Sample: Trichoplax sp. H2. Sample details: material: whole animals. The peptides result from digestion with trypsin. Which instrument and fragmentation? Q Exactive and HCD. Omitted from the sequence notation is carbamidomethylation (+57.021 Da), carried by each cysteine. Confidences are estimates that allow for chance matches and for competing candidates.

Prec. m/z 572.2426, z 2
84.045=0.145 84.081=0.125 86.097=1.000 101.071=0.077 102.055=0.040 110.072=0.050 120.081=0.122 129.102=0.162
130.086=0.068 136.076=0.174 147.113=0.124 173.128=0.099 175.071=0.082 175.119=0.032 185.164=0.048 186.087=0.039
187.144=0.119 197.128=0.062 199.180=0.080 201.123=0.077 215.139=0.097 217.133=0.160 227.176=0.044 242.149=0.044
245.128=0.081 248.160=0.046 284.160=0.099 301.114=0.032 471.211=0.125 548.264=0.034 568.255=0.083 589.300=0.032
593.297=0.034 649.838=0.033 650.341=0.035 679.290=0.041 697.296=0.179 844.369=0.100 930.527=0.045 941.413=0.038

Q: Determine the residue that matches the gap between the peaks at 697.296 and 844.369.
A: The separation is 147.073, consistent with phenylalanine (F) at residue mass 147.068.

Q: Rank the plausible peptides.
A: DSPFEGGCFK 99%

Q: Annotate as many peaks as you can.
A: 147.113 (y1), 568.255 (y5), 697.296 (y6), 844.369 (y7), 941.413 (y8), 471.211 (y8^2+), 129.102 (y1-H2O), 130.086 (y1-NH3), 679.290 (y6-H2O), 175.071 (a2), 84.045 (Imm-E-H2O), 84.081 (Imm-K-NH3), 102.055 (Imm-E), 120.081 (Imm-F)